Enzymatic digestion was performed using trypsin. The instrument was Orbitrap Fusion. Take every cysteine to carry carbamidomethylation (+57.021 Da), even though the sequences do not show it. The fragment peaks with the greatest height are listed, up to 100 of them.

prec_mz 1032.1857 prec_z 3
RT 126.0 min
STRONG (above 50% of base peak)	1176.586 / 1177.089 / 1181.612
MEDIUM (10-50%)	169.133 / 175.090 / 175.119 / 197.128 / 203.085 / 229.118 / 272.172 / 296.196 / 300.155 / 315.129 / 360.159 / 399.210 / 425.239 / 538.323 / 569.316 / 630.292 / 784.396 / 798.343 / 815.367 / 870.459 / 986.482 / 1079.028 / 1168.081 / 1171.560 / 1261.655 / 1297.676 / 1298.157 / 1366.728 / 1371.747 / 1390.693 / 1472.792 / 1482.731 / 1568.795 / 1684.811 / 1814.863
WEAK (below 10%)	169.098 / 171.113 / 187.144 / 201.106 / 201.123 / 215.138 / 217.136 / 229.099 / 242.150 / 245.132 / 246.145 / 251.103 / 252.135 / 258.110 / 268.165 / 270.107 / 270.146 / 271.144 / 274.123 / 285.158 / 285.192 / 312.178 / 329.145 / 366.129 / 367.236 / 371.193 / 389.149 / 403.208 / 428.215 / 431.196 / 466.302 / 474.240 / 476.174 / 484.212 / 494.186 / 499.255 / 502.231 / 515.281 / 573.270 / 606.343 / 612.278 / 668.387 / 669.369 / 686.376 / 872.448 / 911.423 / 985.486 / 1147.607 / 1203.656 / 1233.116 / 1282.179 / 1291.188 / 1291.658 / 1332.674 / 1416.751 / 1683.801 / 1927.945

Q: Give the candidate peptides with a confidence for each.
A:
1. AMLDAAGIPVVEIMDSDGKPVDAMVGISHR	0.99

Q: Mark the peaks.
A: 1177.089 -> y22²⁺+i | 1181.612 -> y11 | 1176.586 -> y22²⁺ | 870.459 -> y8 | 425.239 -> int. PVVE | 1366.728 -> y13 | 203.085 -> b2 | 1261.655 -> y24²⁺ | 175.090 -> a2 | 630.292 -> b7 | 569.316 -> y5 | 1568.795 -> y15 | 175.119 -> y1 | 538.323 -> int. PVVEI | 399.210 -> y3 | 1814.863 -> y17 | 1684.811 -> y16+i | 300.155 -> int. LDA | 1168.081 -> y22-NH3²⁺ | 296.196 -> int. PVV | 360.159 -> int. MLD | 315.129 -> int. DAAG | 502.231 -> b5 | 1683.801 -> y16 | 258.110 -> int. DAA | 668.387 -> y6 | 1233.116 -> y23²⁺ | 985.486 -> y9 | 1927.945 -> y18 | 1332.674 -> y26²⁺ | 431.196 -> b4 | 371.193 -> int. LDAA | 242.150 -> int. AGI | 474.240 -> a5 | 669.369 -> int. PVVEIM | 612.278 -> b7-H2O | 367.236 -> int. GIPV | 573.270 -> b6 | 312.178 -> y2 | 268.165 -> int. GIP | 285.158 -> y5²⁺
Further peaks fit a co-eluting peptide: SYDAGVTPAQVAADISTSLAK/2 at m/z 1033.02, with 251.103 -> b2 | 366.129 -> b3 | 494.186 -> b5 | 606.343 -> y6 | 1203.656 -> y12 | 1371.747 -> y14 | 1472.792 -> y15